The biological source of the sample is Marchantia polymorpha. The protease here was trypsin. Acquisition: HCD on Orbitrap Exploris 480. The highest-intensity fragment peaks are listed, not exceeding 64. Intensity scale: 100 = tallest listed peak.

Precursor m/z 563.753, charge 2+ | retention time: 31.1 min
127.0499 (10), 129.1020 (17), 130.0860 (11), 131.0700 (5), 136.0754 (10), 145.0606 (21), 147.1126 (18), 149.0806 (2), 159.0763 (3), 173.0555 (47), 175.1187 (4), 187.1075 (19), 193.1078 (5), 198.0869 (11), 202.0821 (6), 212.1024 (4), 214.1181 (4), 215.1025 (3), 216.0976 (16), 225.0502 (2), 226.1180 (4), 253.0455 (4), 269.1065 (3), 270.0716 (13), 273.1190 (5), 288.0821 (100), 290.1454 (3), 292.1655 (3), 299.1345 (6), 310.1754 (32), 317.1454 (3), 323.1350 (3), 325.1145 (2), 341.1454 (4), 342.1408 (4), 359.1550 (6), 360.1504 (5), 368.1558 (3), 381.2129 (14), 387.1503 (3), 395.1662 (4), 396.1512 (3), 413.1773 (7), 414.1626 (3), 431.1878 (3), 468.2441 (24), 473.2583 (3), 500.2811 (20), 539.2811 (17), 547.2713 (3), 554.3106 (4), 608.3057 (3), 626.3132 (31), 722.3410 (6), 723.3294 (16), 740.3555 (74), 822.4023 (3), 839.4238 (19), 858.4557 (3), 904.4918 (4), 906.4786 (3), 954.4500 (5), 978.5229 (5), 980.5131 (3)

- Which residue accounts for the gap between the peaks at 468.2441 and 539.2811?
  They sit 71.0370 apart, and that matches alanine (A) (residue mass 71.0371).

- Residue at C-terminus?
  K, that is, lysine.

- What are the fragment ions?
  y1 (147.1126), y2 (310.1754), y3 (381.2129), y4 (468.2441), y5 (539.2811), y6 (626.3132), y7 (740.3555), y8 (839.4238), y9 (954.4500), b2 (173.0555), b3 (288.0821), b4 (387.1503), y1-H2O (129.1020), y1-NH3 (130.0860), y2-H2O (292.1655), y6-H2O (608.3057), y7-H2O (722.3410), y7-NH3 (723.3294), y8-NH3 (822.4023), b3-H2O (270.0716), a2 (145.0606), a4 (359.1550), SA internal (159.0763), DV-CO internal (187.1075), NS internal (202.0821), VN internal (214.1181), DV internal (215.1025), NSA internal (273.1190), SASA internal (317.1454), NSAS internal (360.1504), imm(Y) (136.0754)

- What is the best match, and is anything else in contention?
  DGDVNSASAYK (99%)